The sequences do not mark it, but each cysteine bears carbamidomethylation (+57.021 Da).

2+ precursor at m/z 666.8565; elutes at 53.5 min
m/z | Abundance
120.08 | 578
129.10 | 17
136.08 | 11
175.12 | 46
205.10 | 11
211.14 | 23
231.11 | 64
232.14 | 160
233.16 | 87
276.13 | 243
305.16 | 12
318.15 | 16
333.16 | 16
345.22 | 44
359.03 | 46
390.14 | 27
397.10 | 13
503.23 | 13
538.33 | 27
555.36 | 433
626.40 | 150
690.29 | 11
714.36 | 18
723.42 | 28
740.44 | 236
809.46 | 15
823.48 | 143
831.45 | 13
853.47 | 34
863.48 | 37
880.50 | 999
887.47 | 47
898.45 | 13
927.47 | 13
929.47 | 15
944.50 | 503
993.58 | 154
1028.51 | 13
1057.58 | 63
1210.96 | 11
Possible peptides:
* GAFIGM[Oxidation]NAPLIGR [99%]
Mods: oxidation on M6; Precursor error: -2.7 ppm; Measured neutral mass: 1331.698 Da; Order taken from the database: G1-F3, P9-L10
Peak assignments: 175.12 = y1, 232.14 = y2, 345.22 = y3, 555.36 = y5, 626.40 = y6, 740.44 = y7, 887.47 = y8, 944.50 = y9, 1057.58 = y10, 276.13 = b3, 538.33 = y5-NH3, 723.42 = y7-NH3, 823.48 = y8-CH4SO, 880.50 = y9-CH4SO, 927.47 = y9-NH3, 993.58 = y10-CH4SO, 690.29 = b7-NH3, 714.36 = b8-CH4SO, 211.14 = PL internal, 318.15 = IGM[Oxidation] internal, 390.14 = GM[Oxidation]NA internal, 120.08 = F immonium

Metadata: Species: Schistosoma mansoni. Experimental condition: material: esophageal fragment of adult worm; time: adult, 45 days after mouse infection. Proteolysis was carried out with trypsin. Note that the instrument was Q Exactive HF.